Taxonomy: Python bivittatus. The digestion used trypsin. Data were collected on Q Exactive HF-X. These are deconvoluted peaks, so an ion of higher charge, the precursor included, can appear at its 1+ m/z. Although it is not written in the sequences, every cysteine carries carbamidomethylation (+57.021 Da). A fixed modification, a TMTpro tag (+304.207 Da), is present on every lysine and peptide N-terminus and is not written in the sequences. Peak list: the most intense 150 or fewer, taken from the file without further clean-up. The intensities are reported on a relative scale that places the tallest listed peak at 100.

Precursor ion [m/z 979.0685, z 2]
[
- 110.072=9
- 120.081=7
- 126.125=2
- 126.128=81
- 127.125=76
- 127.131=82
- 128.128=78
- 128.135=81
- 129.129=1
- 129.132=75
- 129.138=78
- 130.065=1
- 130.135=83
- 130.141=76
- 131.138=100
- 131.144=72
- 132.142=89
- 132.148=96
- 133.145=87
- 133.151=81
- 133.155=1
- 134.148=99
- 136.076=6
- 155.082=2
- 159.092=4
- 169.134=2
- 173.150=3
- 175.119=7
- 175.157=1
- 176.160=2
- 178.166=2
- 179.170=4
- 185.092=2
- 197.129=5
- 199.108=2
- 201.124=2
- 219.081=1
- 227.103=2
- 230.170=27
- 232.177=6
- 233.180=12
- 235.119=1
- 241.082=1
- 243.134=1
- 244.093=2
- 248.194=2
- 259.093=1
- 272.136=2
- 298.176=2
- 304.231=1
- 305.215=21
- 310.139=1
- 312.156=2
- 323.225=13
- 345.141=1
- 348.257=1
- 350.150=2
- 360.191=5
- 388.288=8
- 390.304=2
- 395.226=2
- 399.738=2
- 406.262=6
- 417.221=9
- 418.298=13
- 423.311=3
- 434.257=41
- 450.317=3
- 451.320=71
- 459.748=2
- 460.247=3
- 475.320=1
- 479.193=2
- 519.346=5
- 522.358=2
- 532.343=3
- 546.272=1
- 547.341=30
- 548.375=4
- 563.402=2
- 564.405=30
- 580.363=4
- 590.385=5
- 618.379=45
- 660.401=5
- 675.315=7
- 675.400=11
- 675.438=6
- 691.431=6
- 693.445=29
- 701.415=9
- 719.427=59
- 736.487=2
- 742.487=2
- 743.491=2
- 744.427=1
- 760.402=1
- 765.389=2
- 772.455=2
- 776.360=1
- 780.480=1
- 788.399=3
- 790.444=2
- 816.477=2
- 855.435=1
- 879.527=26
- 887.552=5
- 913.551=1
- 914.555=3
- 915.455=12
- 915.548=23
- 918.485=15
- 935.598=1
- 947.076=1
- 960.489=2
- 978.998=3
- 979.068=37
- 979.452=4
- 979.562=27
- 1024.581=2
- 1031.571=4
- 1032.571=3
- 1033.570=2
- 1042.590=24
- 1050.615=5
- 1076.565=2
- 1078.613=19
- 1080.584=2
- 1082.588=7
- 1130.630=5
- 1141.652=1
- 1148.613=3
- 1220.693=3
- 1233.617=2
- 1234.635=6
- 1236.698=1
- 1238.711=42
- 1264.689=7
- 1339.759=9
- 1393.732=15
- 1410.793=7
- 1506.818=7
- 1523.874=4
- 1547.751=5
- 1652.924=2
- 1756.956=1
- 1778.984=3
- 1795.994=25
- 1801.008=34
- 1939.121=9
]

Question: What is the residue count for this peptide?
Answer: Residue count: 11.

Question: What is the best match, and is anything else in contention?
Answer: ELATPVYWEIK
Confidence: 99%

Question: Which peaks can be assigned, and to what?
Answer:
131.138,reporter
134.148,reporter
132.148,reporter
132.142,reporter
133.145,reporter
130.135,reporter
127.131,reporter
133.151,reporter
128.135,reporter
126.128,reporter
129.138,reporter
128.128,reporter
130.141,reporter
127.125,reporter
129.132,reporter
131.144,reporter
451.320,y1
719.427,b4
618.379,b3
1238.711,y7
434.257,b1
979.068,prec^2
547.341,b2
564.405,y2
693.445,y3
979.562,prec^2 13C
879.527,y4
1042.590,y5
915.548,b6
305.215,intact tag
1078.613,b7
1393.732,b9
701.415,b4-H2O
1339.759,y8
1506.818,b10
675.315,internal PVYWE
1410.793,y9
1264.689,b8
691.431,a4
675.438,y3-H2O
136.076,immonium Y
406.262,a1
360.191,internal PVY
887.552,a6
1050.615,a7
197.129,internal PV
519.346,a2
590.385,a3
1523.874,y10
159.092,immonium W
788.399,internal PVYWEI
1220.693,y7-H2O
169.134,internal PV-CO
350.150,internal YW
816.477,b5
199.108,internal TP
126.125,reporter
298.176,internal TPV
479.193,internal YWE
1024.581,y5-H2O
129.129,reporter
133.155,reporter
1236.698,a8
1141.652,y6
243.134,internal EI
546.272,internal PVYW

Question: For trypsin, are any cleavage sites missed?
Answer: Missed cleavages: none.

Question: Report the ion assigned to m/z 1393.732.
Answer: The ion observed at m/z 1393.732 is b9. It represents the first 9 residues (ELATPVYWE), charge 1+.

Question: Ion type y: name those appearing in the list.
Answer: y1, y2, y3, y4, y5, y6, y7, y8, y9 and y10.